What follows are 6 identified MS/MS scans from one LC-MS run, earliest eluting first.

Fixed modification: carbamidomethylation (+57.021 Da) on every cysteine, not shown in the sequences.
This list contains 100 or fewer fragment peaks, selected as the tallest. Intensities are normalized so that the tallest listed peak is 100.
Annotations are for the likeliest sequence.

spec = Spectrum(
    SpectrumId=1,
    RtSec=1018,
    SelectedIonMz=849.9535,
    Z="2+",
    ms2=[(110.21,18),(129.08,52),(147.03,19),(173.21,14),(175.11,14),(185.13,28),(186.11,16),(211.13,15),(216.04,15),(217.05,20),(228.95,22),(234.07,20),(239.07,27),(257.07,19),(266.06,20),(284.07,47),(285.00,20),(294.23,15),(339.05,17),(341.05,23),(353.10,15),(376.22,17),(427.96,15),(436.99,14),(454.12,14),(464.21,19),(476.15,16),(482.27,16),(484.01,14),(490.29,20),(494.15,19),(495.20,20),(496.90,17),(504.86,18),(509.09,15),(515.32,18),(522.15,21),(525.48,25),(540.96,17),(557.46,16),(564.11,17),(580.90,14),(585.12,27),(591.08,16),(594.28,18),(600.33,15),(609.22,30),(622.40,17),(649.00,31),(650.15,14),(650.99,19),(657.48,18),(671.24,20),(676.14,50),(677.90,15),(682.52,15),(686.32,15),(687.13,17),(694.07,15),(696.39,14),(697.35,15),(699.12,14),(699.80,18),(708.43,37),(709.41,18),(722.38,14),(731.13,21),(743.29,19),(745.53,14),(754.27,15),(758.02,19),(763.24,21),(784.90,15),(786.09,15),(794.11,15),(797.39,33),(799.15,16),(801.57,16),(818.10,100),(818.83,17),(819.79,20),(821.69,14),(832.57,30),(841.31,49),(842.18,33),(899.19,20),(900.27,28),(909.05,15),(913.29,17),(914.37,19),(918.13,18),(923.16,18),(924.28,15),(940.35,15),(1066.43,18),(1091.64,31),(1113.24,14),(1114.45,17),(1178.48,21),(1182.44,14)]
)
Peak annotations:
* 129.08 = y1-H2O
* 147.03 = y1
* 185.13 = b2
* 266.06 = b3-H2O or y2-H2O
* 284.07 = y2 or b3
* 454.12 = y4
* 522.15 = b5
* 609.22 = b6
* 708.43 = y12++ or b13++
* 722.38 = b7
* 731.13 = y6
* 841.31 = parent-H2O++
Sequence: LAVTHSLVM[+15.9949]NYGLHK
Certainty: confident
Could also be: none in contention
Cleavages seen: 7 of 14; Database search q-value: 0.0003; Organism: Drosophila melanogaster

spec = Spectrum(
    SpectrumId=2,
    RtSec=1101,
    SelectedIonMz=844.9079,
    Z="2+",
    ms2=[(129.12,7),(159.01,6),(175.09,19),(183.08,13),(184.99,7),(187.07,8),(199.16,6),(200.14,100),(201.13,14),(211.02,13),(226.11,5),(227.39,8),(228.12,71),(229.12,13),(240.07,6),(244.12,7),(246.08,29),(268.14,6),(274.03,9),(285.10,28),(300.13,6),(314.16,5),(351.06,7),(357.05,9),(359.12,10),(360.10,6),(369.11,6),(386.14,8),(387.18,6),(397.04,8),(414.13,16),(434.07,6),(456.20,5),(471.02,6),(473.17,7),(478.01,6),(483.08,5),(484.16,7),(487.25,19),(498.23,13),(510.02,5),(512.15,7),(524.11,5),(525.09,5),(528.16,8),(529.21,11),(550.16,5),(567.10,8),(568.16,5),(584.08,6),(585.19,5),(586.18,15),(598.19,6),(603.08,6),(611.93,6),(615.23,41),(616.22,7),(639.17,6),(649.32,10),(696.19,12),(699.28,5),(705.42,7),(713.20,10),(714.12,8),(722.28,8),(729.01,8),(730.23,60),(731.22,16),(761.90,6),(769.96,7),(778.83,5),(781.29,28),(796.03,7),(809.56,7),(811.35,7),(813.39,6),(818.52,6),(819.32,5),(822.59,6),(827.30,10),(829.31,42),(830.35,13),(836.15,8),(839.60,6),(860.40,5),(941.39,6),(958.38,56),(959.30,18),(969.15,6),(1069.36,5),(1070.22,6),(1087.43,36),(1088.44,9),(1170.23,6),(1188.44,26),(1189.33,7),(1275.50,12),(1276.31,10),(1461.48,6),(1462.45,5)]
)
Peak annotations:
* 175.09 = y1
* 200.14 = a2
* 211.02 = b2-NH3
* 228.12 = b2
* 246.08 = y2
* 268.14 = b3-NH3
* 285.10 = b3
* 359.12 = y3
* 386.14 = a4
* 397.04 = b4-NH3
* 414.13 = b4
* 473.17 = a5
* 483.08 = b5-H2O
* 484.16 = b5-NH3
* 487.25 = y4
* 584.08 = b6-H2O
* 598.19 = y5-NH3
* 615.23 = y5
* 616.22 = y5 iso1
* 713.20 = b7-H2O
* 730.23 = y6
* 811.35 = y7-H2O
* 829.31 = y7
* 830.35 = y7 iso1
* 860.40 = b8
* 958.38 = y8
* 1069.36 = y9-H2O
* 1087.43 = y9
* 1088.44 = y9 iso1
* 1188.44 = y10
* 1189.33 = y10 iso1
* 1275.50 = y11
* 1276.31 = y11 iso1
* 1461.48 = y13
* 1462.45 = y13 iso1
Sequence: NLGESTEEVDQQIAR
Certainty: confident
Could also be: none in contention
Cleavages seen: 13 of 14; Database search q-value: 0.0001; Organism: Drosophila melanogaster

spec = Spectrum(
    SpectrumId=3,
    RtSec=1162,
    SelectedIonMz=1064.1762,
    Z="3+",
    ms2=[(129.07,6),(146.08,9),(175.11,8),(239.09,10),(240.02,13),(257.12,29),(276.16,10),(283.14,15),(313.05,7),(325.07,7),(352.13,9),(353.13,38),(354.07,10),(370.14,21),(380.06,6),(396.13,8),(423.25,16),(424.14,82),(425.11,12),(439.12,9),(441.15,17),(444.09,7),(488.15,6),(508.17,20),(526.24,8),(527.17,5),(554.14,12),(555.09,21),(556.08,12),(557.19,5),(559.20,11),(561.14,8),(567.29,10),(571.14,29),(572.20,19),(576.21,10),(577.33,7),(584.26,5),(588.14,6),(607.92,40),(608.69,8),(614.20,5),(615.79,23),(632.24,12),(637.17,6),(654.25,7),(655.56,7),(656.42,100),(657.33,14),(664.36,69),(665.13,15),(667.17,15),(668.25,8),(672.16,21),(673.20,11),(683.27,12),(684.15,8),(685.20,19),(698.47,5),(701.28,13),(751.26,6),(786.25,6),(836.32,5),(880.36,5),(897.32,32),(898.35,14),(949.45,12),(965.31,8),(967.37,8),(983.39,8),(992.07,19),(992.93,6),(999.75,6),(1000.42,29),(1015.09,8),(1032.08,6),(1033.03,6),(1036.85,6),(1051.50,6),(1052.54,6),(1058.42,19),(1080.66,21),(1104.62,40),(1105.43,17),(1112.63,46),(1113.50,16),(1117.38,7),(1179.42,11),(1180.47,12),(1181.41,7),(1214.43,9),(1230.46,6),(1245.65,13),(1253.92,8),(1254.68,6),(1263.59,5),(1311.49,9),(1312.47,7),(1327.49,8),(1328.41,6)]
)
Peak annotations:
* 175.11 = y1
* 239.09 = b2-H2O
* 240.02 = b2-NH3
* 257.12 = b2
* 276.16 = y2
* 352.13 = b3-H2O
* 353.13 = b3-NH3
* 354.07 = b3-NH3 iso1
* 370.14 = b3
* 423.25 = b4-H2O
* 424.14 = b4-NH3
* 425.11 = b4-NH3 iso1
* 439.12 = y3
* 441.15 = b4
* 554.14 = b5-H2O
* 559.20 = y4-NH3
* 567.29 = y9++
* 576.21 = y4
* 615.79 = y10++
* 664.36 = y11++
* 667.17 = y19+++ or b6-H2O
* 949.45 = b9-H2O
* 967.37 = b9
* 1000.42 = y19++
* 1058.42 = parent-H2O+++
* 1112.63 = y22++
* 1230.46 = y10
* 1253.92 = y25++
* 1327.49 = y11
* 1328.41 = y11 iso1
Sequence: QQLAMLPGQPGAPSGSGSAQPPPGQQM[+15.9949]HYTR
Certainty: fairly confident
Could also be: none in contention
Cleavages seen: 13 of 30; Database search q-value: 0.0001; Organism: Drosophila melanogaster

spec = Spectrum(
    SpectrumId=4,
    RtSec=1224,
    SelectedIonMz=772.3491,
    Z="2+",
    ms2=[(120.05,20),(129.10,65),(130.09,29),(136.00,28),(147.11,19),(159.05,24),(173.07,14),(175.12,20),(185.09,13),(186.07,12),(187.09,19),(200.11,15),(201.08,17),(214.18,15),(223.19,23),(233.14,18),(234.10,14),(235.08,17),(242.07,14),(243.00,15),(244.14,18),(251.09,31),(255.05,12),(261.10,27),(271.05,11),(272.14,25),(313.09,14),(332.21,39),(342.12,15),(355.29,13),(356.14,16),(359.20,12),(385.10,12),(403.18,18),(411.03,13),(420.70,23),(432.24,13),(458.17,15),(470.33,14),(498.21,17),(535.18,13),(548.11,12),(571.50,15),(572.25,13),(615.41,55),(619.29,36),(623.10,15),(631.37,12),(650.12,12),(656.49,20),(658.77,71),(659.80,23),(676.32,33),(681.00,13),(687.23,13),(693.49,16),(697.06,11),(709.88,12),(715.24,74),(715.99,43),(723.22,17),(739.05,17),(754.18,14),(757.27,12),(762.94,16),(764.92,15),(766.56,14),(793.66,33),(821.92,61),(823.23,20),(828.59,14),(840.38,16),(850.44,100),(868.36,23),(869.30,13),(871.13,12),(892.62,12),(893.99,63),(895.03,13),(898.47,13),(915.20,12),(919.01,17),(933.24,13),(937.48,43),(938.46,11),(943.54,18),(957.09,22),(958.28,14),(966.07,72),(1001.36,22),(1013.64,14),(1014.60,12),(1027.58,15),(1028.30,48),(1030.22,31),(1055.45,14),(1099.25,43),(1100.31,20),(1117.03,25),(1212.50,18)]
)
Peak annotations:
* 120.05 = imm(F)
* 175.12 = y1
* 233.14 = a2
* 261.10 = b2
* 332.21 = b3
* 498.21 = b5-H2O
* 676.32 = b6
* 715.99 = y12++
* 850.44 = b8
* 868.36 = y7
* 869.30 = y7 iso1
* 1028.30 = y8
* 1099.25 = y9
* 1100.31 = y9 iso1
* 1212.50 = y10
Sequence: LFALACSSECETR
Certainty: confident
Could also be: none in contention
Cleavages seen: 8 of 12; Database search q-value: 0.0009; Organism: Drosophila melanogaster

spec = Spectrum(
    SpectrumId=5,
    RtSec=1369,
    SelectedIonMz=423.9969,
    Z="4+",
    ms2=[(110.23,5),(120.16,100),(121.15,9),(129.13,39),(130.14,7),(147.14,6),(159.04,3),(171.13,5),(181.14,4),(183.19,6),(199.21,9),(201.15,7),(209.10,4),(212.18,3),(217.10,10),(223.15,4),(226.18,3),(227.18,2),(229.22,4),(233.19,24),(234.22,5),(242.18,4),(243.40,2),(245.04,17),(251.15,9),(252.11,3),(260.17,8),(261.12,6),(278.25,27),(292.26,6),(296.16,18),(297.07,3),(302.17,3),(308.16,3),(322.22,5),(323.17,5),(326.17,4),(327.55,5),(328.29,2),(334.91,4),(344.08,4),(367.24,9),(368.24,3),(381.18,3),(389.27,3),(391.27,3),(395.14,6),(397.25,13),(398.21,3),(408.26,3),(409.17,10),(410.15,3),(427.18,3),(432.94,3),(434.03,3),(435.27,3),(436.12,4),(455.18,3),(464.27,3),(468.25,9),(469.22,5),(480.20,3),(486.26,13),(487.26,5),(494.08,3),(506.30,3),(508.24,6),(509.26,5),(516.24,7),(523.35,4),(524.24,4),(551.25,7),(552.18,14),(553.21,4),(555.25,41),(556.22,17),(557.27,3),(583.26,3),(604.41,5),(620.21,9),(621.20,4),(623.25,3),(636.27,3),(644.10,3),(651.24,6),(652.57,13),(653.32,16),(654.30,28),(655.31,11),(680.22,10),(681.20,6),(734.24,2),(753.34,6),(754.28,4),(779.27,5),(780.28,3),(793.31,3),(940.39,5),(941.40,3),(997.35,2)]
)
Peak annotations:
* 120.16 = imm(F)
* 129.13 = y1-H2O
* 147.14 = y1
* 199.21 = y3++
* 233.19 = a2
* 242.18 = y2-H2O
* 260.17 = y2
* 278.25 = y5++
* 389.27 = b3
* 397.25 = y3
* 398.21 = y3 iso1
* 468.25 = y4
* 486.26 = b4
* 487.26 = b4 iso1
* 555.25 = y5
* 556.22 = y5 iso1
* 583.26 = b5
* 653.32 = y12++
* 654.30 = y6
* 655.31 = y6 iso1
* 753.34 = y7
* 754.28 = y7 iso1
* 940.39 = b8
* 941.40 = b8 iso1
Sequence: FLKPPLDEVVSAHLK
Certainty: confident
Could also be: none in contention
Cleavages seen: 10 of 14; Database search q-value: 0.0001; Organism: Drosophila melanogaster

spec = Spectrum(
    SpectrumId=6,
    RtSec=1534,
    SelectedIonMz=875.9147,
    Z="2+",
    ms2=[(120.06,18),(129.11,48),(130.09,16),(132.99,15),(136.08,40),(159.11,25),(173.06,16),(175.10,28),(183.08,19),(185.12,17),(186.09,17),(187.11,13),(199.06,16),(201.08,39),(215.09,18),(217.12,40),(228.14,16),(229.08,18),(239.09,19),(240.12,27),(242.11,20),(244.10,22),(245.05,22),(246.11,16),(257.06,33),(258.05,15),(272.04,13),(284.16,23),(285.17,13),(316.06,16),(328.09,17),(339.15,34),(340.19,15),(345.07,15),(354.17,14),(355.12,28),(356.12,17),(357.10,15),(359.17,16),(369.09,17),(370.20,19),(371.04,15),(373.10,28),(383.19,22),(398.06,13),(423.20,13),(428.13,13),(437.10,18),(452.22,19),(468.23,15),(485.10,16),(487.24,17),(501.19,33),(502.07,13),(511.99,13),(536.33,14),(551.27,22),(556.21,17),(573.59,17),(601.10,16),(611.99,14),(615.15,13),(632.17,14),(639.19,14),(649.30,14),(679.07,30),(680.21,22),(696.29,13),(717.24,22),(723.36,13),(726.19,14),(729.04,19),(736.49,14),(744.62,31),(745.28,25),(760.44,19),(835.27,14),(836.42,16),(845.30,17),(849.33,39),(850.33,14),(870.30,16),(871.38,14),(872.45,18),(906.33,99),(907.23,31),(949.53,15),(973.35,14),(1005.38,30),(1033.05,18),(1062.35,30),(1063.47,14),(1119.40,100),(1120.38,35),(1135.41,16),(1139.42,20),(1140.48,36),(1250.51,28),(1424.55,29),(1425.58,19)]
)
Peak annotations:
* 175.10 = y1
* 217.12 = a2
* 245.05 = b2
* 345.07 = a3
* 355.12 = b3-H2O
* 373.10 = b3
* 437.10 = y3
* 501.19 = b4
* 502.07 = b4 iso1
* 551.27 = y4
* 615.15 = b5-NH3
* 632.17 = b5
* 679.07 = y5
* 845.30 = b8
* 849.33 = y7
* 850.33 = y7 iso1
* 906.33 = y8
* 907.23 = y8 iso1
* 1005.38 = y9
* 1062.35 = y10
* 1063.47 = y10 iso1
* 1119.40 = y11
* 1120.38 = y11 iso1
* 1250.51 = y12
Sequence: MLQQMGGVGGIQNMMR
Certainty: confident
Could also be: none in contention
Cleavages seen: 12 of 15; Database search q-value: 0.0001; Organism: Drosophila melanogaster

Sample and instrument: The study's record names Drosophila melanogaster and Homo sapiens. Recorded for this sample: strain: S2. The digesting enzyme was trypsin. Note that the instrument was Orbitrap Fusion. Fragment m/z values are accurate only to about 0.5.